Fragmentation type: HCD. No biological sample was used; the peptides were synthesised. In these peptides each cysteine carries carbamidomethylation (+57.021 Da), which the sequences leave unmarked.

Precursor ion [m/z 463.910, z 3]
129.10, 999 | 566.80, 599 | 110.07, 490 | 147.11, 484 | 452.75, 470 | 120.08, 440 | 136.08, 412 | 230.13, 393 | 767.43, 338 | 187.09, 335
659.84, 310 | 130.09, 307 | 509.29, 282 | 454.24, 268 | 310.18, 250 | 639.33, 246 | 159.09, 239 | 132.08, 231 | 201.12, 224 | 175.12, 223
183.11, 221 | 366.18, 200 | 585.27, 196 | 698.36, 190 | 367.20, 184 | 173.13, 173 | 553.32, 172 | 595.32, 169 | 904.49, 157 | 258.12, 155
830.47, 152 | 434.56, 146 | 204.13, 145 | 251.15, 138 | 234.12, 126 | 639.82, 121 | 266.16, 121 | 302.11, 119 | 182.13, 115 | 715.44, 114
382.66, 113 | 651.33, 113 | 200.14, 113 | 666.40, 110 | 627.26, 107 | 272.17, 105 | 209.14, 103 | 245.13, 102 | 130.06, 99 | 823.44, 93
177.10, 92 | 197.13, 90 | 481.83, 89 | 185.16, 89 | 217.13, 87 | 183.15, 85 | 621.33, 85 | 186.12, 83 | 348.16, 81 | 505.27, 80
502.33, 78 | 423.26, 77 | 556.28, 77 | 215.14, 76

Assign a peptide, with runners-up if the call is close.
1. AWDLHKSELYK, probability 0.99

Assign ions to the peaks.
ion	m/z
y1-H2O+	129.10
y9++	566.80
H immonium	110.07
y1+	147.11
y7++	452.75
Y immonium	136.08
a2+	230.13
y6+	767.43
y10++	659.84
y1-NH3+	130.09
y8++	509.29
y2+	310.18
y5+	639.33
W immonium	159.09
int(DLH)	366.18
b6-H2O++	367.20
y7+	904.49
b2+	258.12
int(LH)	251.15
int(HK)	266.16
int(WD)	302.11
y10-NH3++	651.33
y5-H2O+	621.33
y3+	423.26

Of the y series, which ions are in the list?
y1, y2, y3, y5, y6, y7, y8, y9 and y10.